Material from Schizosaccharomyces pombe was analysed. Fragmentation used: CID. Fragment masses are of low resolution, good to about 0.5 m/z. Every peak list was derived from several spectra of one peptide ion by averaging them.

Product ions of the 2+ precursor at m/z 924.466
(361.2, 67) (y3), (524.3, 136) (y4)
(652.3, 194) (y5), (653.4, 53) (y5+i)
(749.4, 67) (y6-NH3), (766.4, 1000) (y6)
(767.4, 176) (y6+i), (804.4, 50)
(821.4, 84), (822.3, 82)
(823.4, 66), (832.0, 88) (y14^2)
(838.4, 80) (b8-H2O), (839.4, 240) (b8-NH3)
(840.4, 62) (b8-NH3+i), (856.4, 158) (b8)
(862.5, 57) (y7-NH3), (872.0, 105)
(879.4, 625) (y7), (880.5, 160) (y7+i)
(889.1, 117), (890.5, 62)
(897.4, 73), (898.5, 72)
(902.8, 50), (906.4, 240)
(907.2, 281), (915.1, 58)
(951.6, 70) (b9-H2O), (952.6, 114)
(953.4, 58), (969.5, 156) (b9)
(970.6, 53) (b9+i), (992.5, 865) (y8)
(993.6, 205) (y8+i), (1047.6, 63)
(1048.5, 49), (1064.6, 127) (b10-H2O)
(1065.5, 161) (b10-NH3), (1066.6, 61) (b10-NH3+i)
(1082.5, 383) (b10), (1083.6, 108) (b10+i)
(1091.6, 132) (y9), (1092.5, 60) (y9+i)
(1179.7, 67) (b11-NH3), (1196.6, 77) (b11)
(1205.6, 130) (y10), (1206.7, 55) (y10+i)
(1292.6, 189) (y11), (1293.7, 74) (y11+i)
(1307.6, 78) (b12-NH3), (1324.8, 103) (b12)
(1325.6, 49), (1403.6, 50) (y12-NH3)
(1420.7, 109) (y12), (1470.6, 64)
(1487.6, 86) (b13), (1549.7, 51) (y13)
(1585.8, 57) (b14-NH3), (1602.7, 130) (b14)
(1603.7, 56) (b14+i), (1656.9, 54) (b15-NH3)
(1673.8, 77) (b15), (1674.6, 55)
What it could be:
#1 GQLEQSNVLLNQYDAR (0.99)
Mods: none
Matched intensity: 80%
Cleavages seen: 14 of 15
Protein: Endocytosis protein end4 (end4, Q9P6L5)
Order not shown by the fragments: G1-Q2